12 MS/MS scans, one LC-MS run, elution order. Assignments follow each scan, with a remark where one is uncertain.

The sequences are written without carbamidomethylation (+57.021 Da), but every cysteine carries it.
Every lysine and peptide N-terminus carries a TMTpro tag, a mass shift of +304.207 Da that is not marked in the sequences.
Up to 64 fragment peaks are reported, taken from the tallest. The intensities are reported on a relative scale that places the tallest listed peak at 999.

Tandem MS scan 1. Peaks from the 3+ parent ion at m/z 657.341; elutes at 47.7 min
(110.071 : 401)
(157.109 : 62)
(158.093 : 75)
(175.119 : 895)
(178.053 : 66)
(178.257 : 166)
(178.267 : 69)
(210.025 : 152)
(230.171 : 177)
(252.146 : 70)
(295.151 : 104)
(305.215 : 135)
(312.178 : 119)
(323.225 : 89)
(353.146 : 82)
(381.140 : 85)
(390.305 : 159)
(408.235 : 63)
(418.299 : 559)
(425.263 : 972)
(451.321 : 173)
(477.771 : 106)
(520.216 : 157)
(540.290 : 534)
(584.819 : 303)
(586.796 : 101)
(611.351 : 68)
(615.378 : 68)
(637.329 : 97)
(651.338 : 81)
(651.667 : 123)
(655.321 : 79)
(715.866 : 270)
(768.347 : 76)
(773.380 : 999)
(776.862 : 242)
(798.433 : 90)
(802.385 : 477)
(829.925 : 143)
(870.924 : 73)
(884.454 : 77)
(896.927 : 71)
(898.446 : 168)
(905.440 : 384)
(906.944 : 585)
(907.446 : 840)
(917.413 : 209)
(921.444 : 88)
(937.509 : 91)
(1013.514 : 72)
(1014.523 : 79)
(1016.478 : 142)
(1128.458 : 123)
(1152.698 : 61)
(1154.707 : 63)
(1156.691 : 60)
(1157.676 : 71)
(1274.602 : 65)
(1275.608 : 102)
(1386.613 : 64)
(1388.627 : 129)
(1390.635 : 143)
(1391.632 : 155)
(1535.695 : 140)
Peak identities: 110.071 (immonium H), 157.109 (y1-H2O), 158.093 (y1-NH3), 175.119 (y1), 295.151 (y2-NH3), 305.215 (intact tag), 312.178 (y2), 381.140 (int(PD(-18.01)GE)), 390.305 (a1), 408.235 (y3-NH3), 418.299 (b1), 425.263 (y3), 477.771 (b6²⁺), 540.290 (y4), 584.819 (b8²⁺), 586.796 (y9²⁺), 651.338 (precursor-H2O³⁺), 651.667 (precursor-NH3³⁺), 655.321 (y5), 715.866 (b10²⁺), 768.347 (y13-NH3²⁺), 773.380 (b11²⁺), 776.862 (y13²⁺), 798.433 (b5), 802.385 (y6), 829.925 (b12²⁺), 898.446 (b13²⁺), 917.413 (y7), 937.509 (b6-NH3), 1016.478 (y8), 1535.695 (y13-NH3)
Possible identities:
- IPD(-18.01)GERVDFDDIHR | low, 55%
- IPDGE(-18.01)RVDFDDIHR | very low, 30%
Organism: Mus musculus

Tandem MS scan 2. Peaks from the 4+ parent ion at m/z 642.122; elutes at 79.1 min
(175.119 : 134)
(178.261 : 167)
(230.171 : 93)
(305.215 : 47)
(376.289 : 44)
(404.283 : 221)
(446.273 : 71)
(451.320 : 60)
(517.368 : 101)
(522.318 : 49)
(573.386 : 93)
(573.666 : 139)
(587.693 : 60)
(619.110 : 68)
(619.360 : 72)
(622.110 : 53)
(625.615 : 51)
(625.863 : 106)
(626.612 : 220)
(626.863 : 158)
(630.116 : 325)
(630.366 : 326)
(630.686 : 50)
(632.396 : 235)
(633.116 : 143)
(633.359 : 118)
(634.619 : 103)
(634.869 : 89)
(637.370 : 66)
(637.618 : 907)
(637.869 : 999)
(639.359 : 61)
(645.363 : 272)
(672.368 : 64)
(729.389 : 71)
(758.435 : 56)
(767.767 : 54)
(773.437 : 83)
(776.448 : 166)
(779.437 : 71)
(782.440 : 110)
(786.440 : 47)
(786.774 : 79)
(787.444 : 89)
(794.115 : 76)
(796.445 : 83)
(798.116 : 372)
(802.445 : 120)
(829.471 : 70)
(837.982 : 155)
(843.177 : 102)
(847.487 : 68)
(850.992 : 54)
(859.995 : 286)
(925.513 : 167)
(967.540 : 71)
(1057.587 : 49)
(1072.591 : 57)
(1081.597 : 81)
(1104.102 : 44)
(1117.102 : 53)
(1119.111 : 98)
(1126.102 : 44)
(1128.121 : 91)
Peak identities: none made
Possible identities: unassigned

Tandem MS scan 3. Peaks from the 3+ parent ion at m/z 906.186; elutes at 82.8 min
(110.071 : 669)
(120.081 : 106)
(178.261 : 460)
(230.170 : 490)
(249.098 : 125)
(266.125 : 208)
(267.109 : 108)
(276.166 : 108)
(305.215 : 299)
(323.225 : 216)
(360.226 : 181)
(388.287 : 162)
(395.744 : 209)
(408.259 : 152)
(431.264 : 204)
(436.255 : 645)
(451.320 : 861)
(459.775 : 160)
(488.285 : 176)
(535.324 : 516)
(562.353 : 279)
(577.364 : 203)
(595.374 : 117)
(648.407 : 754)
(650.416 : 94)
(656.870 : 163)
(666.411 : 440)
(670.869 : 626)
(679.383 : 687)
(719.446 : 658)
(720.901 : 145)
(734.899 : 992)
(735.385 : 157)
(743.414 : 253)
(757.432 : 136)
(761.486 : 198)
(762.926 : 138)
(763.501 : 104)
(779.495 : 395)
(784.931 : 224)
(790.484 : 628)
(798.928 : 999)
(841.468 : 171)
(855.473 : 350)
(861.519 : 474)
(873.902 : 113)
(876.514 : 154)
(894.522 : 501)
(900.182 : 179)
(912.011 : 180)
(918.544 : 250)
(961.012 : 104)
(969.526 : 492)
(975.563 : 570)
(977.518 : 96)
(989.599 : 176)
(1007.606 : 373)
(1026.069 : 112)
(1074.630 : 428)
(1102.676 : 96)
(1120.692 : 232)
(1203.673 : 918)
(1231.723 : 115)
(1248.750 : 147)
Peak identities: none made
Possible identities: no confident match

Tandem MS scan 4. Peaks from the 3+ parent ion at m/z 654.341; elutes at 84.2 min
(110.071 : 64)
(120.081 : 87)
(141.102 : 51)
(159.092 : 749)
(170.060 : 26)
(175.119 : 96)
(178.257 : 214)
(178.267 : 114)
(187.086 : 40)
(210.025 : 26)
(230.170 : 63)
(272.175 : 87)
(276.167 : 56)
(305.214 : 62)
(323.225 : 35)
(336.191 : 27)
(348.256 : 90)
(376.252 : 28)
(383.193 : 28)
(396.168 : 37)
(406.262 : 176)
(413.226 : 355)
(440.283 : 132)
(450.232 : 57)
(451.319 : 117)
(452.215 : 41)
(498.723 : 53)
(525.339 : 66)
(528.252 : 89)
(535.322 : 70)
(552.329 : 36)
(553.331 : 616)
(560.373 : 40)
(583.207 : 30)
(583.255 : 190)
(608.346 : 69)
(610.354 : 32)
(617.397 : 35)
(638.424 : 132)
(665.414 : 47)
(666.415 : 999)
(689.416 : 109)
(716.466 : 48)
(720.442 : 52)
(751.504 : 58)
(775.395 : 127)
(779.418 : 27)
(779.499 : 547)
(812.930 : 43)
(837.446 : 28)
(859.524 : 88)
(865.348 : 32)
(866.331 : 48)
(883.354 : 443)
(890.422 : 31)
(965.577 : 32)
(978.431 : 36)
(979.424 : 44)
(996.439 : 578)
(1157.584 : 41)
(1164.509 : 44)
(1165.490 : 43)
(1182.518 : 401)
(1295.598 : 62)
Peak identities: 110.071 (immonium H), 120.081 (immonium F), 159.092 (immonium W), 175.119 (y1), 276.167 (y2), 305.214 (intact tag), 406.262 (b1), 413.226 (y3), 498.723 (y8²⁺), 525.339 (a2), 528.252 (y4), 535.322 (b2-H2O), 553.331 (b2), 583.255 (y9-NH3²⁺), 638.424 (a3), 666.415 (b3), 751.504 (a4), 779.499 (b4), 865.348 (y7-H2O), 866.331 (y7-NH3), 883.354 (y7), 965.577 (b5), 978.431 (y8-H2O), 996.439 (y8), 1164.509 (y9-H2O), 1165.490 (y9-NH3), 1182.518 (y9), 1295.598 (y10)
Possible identities:
- TFLIWIN(-17.03)EEDHTR | medium, 70%

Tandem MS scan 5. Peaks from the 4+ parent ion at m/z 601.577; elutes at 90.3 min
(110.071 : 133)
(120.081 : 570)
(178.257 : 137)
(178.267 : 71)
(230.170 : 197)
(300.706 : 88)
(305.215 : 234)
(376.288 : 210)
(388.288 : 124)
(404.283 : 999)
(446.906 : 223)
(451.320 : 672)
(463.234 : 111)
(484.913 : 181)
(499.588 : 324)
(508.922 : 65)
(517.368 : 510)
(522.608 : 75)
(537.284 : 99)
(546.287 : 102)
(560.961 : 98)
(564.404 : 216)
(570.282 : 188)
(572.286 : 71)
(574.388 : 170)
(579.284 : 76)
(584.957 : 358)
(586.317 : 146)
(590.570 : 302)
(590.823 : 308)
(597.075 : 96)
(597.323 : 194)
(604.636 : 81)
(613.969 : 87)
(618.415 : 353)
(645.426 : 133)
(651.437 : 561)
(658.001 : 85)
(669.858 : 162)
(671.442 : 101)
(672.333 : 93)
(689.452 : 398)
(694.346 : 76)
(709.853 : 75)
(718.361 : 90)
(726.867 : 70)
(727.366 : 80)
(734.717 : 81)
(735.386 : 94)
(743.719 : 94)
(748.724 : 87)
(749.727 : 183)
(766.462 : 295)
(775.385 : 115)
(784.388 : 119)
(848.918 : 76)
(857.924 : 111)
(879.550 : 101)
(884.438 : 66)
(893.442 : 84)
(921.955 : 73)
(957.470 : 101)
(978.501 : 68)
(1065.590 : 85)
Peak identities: none made
Possible identities: no peptide assigned

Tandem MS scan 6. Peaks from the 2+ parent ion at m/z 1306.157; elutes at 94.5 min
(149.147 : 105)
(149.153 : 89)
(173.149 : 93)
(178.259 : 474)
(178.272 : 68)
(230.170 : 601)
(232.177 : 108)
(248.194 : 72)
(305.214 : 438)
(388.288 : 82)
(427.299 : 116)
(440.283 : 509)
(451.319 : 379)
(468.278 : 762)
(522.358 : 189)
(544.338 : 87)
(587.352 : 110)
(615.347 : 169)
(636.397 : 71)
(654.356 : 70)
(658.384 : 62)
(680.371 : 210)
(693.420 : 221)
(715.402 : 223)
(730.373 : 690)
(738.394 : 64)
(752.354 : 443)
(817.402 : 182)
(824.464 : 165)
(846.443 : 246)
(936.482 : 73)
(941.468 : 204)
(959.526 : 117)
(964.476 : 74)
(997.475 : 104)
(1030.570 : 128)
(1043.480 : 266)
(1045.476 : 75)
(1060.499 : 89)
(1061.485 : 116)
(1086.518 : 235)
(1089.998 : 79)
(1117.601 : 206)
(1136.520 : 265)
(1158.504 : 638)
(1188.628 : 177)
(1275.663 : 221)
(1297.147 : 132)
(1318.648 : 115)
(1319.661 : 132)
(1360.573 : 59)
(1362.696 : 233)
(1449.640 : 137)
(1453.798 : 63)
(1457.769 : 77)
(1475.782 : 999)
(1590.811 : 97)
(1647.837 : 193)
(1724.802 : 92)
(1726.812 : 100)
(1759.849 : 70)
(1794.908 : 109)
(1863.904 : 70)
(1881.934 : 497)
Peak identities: none made
Possible identities: unknown

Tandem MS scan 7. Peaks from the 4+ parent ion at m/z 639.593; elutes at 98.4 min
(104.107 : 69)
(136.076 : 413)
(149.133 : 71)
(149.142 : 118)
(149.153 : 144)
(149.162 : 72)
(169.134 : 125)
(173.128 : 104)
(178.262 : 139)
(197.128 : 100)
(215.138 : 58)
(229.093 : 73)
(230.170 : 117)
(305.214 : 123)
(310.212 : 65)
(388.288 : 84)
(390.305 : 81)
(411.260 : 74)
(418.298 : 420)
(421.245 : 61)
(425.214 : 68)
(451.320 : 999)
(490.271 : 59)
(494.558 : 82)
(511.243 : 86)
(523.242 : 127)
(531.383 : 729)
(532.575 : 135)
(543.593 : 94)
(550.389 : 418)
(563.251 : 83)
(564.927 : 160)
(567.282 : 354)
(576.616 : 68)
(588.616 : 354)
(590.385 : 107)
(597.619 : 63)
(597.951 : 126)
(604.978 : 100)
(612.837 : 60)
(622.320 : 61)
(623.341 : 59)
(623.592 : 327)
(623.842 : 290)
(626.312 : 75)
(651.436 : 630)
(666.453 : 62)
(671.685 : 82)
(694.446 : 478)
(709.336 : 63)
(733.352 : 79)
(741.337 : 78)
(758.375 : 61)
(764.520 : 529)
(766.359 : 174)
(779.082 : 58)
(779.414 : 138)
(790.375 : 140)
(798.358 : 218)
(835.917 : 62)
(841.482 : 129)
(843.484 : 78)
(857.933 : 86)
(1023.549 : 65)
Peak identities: 136.076 (immonium Y), 169.134 (int(PV-CO)), 197.128 (int(PV)), 215.138 (int(LT)), 229.093 (int(NN)), 305.214 (intact tag), 310.212 (int(PVL)), 390.305 (a1), 411.260 (int(PVLT)), 418.298 (b1), 425.214 (int(NNPV)), 451.320 (y1), 531.383 (b2), 550.389 (y2), 623.592 (precursor-CH4SO⁴⁺), 623.842 (precursor-CH4SO⁴⁺ isotope), 651.436 (y3), 666.453 (a3), 694.446 (b3), 764.520 (y4), 841.482 (b4), 857.933 (y12²⁺), 1023.549 (b6-CH4SO)
Possible identities:
- ILYM(+15.99)MDEINNPVLTVK, carrying a calcium ion in place of two protons (+37.947 Da) at an undetermined site | fairly high, 90%

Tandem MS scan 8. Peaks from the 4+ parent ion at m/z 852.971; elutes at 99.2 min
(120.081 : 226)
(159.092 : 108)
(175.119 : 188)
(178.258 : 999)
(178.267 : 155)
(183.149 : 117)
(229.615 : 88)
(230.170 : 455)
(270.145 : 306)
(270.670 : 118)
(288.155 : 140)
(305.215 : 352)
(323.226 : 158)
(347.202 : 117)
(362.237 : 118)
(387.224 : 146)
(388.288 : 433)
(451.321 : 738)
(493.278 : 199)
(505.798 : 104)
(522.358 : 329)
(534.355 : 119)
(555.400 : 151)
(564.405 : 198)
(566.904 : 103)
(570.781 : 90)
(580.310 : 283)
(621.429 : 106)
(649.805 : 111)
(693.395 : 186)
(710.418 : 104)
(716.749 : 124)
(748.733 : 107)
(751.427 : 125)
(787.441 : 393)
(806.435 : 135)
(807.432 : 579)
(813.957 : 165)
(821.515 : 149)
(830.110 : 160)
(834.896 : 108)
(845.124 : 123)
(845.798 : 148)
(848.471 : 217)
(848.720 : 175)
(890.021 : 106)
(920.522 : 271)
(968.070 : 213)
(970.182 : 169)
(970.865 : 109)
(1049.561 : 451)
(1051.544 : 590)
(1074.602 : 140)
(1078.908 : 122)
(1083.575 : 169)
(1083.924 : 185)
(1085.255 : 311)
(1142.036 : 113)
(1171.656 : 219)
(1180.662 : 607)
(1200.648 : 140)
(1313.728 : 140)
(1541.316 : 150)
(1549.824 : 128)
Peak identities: 120.081 (immonium F), 305.215 (intact tag), 362.237 (b1), 451.321 (y1), 493.278 (b2), 555.400 (y4²⁺), 564.405 (y2), 580.310 (b3), 693.395 (b4), 716.749 (y14³⁺), 787.441 (y16³⁺), 807.432 (b5), 848.471 (precursor-H2O⁴⁺), 848.720 (precursor-NH3⁴⁺), 890.021 (y10²⁺), 920.522 (b6), 968.070 (y12²⁺), 1049.561 (b7), 1171.656 (y16-H2O²⁺), 1180.662 (y16²⁺)
Possible identities:
- GMSLNLEPDNVGVVVFGNDKLIK with a calcium ion in place of two protons (+37.947 Da); the site is not settled | fairly high, 90%
Organism: Mus musculus

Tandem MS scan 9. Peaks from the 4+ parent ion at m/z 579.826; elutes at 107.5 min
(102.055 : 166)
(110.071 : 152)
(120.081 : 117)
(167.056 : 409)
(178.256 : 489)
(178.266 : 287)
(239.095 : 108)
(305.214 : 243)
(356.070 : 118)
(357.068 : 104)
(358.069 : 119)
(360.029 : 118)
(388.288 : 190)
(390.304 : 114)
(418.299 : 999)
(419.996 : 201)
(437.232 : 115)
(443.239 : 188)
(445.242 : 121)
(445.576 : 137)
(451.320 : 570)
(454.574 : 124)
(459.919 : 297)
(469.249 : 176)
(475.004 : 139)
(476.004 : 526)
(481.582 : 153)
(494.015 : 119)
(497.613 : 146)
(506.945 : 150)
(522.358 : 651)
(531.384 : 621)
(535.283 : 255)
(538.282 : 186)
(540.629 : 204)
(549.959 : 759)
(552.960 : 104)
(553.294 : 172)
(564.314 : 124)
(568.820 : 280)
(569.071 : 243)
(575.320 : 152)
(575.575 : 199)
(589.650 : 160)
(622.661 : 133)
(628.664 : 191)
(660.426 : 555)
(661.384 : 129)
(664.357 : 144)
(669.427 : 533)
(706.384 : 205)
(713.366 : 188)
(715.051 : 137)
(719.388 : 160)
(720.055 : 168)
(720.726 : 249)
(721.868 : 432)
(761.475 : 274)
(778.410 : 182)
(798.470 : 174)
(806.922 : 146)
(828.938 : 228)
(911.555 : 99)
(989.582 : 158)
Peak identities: none made
Possible identities: no reliable match

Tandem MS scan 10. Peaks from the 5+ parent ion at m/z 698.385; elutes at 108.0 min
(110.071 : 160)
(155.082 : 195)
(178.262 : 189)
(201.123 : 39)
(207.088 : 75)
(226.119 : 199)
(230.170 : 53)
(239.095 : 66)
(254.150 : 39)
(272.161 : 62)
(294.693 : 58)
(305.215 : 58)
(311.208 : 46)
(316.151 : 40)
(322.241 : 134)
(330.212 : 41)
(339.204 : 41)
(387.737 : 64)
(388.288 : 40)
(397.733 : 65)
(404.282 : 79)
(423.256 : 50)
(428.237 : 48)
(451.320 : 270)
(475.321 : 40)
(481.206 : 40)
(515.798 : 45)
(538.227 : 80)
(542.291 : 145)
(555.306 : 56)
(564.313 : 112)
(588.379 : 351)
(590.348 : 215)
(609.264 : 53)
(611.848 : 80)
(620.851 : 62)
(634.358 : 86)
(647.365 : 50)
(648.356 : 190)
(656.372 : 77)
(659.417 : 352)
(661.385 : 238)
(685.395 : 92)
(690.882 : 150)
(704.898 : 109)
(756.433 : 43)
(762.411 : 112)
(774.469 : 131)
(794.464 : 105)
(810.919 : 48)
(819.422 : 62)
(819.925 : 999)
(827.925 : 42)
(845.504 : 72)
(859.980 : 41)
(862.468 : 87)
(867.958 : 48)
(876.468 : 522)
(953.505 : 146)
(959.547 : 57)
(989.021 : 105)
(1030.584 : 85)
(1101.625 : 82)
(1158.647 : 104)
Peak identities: 110.071 (immonium H), 155.082 (int(PG)), 201.123 (int(LS)), 226.119 (int(PGA)), 254.150 (int(ALS-H2O)), 272.161 (int(ALS)), 294.693 (y2²⁺), 305.215 (intact tag), 316.151 (int(LSD)), 330.212 (y3²⁺), 339.204 (int(LPGA)), 404.282 (b1), 451.320 (y1), 475.321 (b2), 481.206 (int(HLDD)), 555.306 (y7-H2O²⁺), 564.313 (y7²⁺), 588.379 (y2), 590.348 (b3), 611.848 (y8-H2O²⁺), 620.851 (y8²⁺), 647.365 (y9-H2O²⁺), 648.356 (b11²⁺), 656.372 (y9²⁺), 659.417 (y3), 661.385 (b4), 690.882 (y10-H2O²⁺), 704.898 (b12²⁺), 756.433 (y11²⁺), 762.411 (b13²⁺), 774.469 (b5), 794.464 (y4-H2O), 810.919 (b14-H2O²⁺), 819.925 (b14²⁺), 845.504 (b6), 859.980 (y14-H2O²⁺), 867.958 (b15-NH3²⁺), 876.468 (b15²⁺), 953.505 (b17²⁺), 959.547 (b7), 989.021 (b18²⁺), 1030.584 (b8), 1101.625 (b9), 1158.647 (b10)
Possible identities:
- VADALANAAGHLDDLPGALSALSDLH(+15.99)AHK | medium, 70%

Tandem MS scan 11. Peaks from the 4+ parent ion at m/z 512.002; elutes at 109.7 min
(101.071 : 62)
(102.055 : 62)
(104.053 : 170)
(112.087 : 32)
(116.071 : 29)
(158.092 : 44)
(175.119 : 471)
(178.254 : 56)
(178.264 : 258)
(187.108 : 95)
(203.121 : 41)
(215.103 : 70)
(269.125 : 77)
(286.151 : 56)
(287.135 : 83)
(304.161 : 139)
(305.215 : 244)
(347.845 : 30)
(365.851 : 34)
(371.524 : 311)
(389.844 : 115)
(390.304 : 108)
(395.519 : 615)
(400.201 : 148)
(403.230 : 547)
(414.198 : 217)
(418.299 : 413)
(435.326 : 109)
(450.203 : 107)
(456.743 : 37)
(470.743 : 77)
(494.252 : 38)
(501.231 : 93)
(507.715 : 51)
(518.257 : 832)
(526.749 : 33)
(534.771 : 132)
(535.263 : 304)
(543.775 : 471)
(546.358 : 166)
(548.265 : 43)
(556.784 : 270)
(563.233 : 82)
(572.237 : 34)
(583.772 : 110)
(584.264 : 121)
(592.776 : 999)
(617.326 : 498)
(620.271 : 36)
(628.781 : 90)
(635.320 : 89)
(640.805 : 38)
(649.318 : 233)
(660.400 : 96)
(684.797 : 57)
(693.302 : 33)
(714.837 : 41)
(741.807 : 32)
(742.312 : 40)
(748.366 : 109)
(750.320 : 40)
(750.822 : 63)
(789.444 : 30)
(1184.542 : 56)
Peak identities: 101.071 (immonium Q), 102.055 (immonium E), 104.053 (immonium M), 112.087 (immonium R-NH3), 158.092 (y1-NH3), 175.119 (y1), 187.108 (int(VD-CO)), 215.103 (int(VD)), 286.151 (y2-H2O), 287.135 (y2-NH3), 304.161 (y2), 305.215 (intact tag), 390.304 (a1), 403.230 (y3), 418.299 (b1), 501.231 (y4-NH3), 507.715 (y8²⁺), 518.257 (y4), 546.358 (b2), 563.233 (y9-H2O²⁺), 572.237 (y9²⁺), 617.326 (y5), 620.271 (y10-NH3²⁺), 628.781 (y10²⁺), 660.400 (b3), 693.302 (y11²⁺), 741.807 (y12-NH3²⁺), 742.312 (y12-NH3²⁺ isotope), 748.366 (y6), 750.320 (y12²⁺), 750.822 (y12²⁺ isotope), 789.444 (b4), 1184.542 (b7)
Possible identities:
- LQNEIEDLMVDVER plus a calcium ion in place of two protons (+37.947 Da), site not determined | fairly high, 90%

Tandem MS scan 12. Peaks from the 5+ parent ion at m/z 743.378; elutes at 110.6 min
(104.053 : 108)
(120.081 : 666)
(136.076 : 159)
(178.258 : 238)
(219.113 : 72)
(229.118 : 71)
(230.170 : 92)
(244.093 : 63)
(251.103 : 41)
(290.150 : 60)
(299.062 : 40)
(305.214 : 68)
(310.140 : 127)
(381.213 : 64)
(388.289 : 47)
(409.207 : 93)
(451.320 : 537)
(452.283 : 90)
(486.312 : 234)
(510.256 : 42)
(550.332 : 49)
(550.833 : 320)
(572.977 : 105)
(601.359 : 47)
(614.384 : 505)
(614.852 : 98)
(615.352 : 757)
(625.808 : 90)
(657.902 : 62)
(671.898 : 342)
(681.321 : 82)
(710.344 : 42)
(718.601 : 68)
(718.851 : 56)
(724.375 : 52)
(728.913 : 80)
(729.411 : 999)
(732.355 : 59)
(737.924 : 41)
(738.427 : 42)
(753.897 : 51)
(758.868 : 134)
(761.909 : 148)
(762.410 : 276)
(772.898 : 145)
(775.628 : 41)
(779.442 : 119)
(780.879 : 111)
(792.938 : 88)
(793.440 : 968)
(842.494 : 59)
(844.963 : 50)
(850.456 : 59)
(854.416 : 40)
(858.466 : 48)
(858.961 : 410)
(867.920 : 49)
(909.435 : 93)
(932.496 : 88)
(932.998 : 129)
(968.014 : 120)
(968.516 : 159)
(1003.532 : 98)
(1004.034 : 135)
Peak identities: 104.053 (immonium M), 120.081 (immonium F), 136.076 (immonium Y), 219.113 (int(FA)), 229.118 (int(ID)), 244.093 (int(DQ)), 290.150 (int(FAA)), 305.214 (intact tag), 451.320 (y1), 452.283 (b1), 486.312 (b3²⁺), 550.833 (b4²⁺), 614.384 (y2), 615.352 (b5²⁺), 671.898 (b6²⁺), 729.411 (y3), 732.355 (y10²⁺), 780.879 (y11²⁺), 793.440 (b8²⁺), 842.494 (y4), 850.456 (b9-NH3²⁺), 854.416 (y12²⁺), 858.961 (b9²⁺), 932.496 (b10²⁺), 932.998 (b10²⁺ isotope), 968.014 (b11²⁺), 968.516 (b11²⁺ isotope), 1003.532 (b12²⁺), 1004.034 (b12²⁺ isotope)
Possible identities:
- FSKEEIDQMFAAFPPDVTGNLDYK with a calcium ion in place of two protons (+37.947 Da) (unlocalised) | fairly high, 90%
Organism: Mus musculus

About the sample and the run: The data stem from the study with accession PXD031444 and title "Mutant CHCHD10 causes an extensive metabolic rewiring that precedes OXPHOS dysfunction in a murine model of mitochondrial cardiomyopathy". This sample is of Mus musculus origin. Recorded for this sample: material: heart. Enzyme used for proteolysis: trypsin. Fragment spectra were generated by HCD and measured on Orbitrap Fusion Lumos.